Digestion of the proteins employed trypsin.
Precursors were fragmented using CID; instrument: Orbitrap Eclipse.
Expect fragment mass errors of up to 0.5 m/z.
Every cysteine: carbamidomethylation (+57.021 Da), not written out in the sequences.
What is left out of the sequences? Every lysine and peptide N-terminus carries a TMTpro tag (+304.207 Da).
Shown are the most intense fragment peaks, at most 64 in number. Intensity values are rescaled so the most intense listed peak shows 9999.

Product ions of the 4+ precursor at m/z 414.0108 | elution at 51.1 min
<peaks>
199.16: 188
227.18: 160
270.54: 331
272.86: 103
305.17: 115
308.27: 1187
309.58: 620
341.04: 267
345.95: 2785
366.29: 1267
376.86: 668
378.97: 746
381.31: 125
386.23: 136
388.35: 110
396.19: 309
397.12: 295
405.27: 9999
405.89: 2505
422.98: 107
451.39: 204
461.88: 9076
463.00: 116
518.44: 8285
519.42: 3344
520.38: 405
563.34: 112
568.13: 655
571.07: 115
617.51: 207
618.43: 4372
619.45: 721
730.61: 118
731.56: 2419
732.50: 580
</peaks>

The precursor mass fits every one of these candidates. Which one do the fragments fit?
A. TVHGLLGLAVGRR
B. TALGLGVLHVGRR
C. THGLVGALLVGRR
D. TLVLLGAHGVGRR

D fits best. Matched b and y ions by option: 3 for A, 2 for B, 2 for C and 16 for D.

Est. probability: 0.99
Annotation:
405.27  y8(2+)
461.88  y9(2+)
518.44  y10(2+)
618.43  b3
345.95  y10(3+)
731.56  b4
366.29  b4(2+)
308.27  y9(3+)
619.45  b3 M+1
376.86  y7(2+)
568.13  y11(2+)
732.50  b4 M+1
451.39  b6(2+)